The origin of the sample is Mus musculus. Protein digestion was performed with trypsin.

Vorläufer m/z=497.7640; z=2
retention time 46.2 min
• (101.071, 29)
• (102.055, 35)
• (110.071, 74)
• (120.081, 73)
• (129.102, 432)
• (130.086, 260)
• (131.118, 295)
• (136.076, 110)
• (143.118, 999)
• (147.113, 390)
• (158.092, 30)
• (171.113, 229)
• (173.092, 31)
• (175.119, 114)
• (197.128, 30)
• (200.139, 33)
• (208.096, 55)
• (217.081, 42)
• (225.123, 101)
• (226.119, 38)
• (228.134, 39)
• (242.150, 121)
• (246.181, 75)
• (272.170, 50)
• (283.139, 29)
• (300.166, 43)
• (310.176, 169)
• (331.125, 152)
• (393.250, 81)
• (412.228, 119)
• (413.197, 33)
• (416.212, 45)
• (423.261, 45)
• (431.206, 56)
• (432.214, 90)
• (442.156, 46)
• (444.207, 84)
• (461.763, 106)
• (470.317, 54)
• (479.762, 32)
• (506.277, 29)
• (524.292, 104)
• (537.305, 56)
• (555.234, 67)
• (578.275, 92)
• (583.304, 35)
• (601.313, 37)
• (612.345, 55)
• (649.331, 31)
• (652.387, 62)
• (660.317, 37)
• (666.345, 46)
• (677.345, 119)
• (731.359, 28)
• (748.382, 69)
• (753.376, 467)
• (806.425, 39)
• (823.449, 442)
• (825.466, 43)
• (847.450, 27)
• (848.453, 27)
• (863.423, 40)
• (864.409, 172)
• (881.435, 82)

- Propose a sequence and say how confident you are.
  LQSENLYK
Confidence in the match: 99%

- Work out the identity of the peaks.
  101.07 Q immonium | 102.06 E immonium | 129.10 y1-H2O | 130.09 y1-NH3 | 136.08 Y immonium | 147.11 y1 | 225.12 b2-NH3 | 242.15 b2 | 310.18 y2 | 331.13 SEN internal | 423.26 y3 | 432.21 y7-H2O++ | 444.21 SENL internal | 537.31 y4 | 666.35 y5 | 753.38 y6 | 863.42 y7-H2O | 864.41 y7-NH3 | 881.44 y7

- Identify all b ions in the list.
  b2.